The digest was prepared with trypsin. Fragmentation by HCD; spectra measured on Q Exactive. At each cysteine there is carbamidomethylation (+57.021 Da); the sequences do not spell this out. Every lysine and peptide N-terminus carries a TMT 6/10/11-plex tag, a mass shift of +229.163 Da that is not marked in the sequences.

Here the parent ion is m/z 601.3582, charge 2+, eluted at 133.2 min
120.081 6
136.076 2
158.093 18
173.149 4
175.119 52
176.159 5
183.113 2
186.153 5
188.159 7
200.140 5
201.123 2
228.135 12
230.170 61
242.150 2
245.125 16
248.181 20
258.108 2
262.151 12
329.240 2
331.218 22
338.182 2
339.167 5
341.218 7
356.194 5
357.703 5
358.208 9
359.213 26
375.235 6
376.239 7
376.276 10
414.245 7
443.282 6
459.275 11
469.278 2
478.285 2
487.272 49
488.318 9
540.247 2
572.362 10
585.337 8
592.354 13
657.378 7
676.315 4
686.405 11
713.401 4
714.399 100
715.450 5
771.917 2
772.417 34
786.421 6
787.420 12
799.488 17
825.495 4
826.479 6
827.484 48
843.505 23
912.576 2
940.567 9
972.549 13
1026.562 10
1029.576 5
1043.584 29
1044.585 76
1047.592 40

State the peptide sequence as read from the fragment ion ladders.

Precursor: m/z 601.3582; charge: 2+; neutral mass: 1200.702 Da.

Reading from the C-terminal end, the y series starts at water plus a proton (19.018):
y1 175.119: +156.101 = R
y2 262.151: +87.032 = S
y3 375.235: +113.084 = L/I
y4 488.318: +113.083 = L/I
y6 715.450: +227.132 = a gap, perhaps A + R, or L/I + N, or Q + V
y7 843.505: +128.055 = Q
Last y ion to whole peptide (MH+): 358.20 = E with the terminal +229.16

We read the b series from the N-terminus, starting from a proton (1.007):
b1 359.213: +358.206 = E with the terminal +229.16
b2 487.272: +128.059 = Q
b4 714.399: +227.127 = a gap, perhaps A + R, or L/I + N, or Q + V
b5 827.484: +113.085 = L/I
b6 940.567: +113.083 = L/I
From the last b ion up to MH+ less water: 243.13 = a gap, perhaps R + S

Putting the steps together: EQ{227.127}LLSR. This is not a full sequence. Any L could be I.

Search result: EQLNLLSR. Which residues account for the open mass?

LN weighs 227.127, for the gap of 227.127.
Its calculated mass is 1200.703 Da, and the precursor gives 1200.702.

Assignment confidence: confident, 99%
Fragment assignments: 158.093 y1-NH3, 175.119 y1, 183.113 int. LS-H2O, 200.140 int. LN-CO, 201.123 int. LS, 228.135 int. LN, 230.170 whole tag, 242.150 int. QL, 245.125 y2-NH3, 262.151 y2, 331.218 a1, 341.218 int. LNL, 356.194 int. QLN, 358.208 y3-NH3, 359.213 b1, 375.235 y3, 459.275 a2, 469.278 int. QLNL, 487.272 b2, 488.318 y4, 572.362 a3, 585.337 y5-NH3, 592.354 prec-H2O 2+, 686.405 a4, 714.399 b4, 715.450 y6, 799.488 a5, 825.495 y7-H2O, 826.479 y7-NH3, 827.484 b5, 843.505 y7, 912.576 a6, 940.567 b6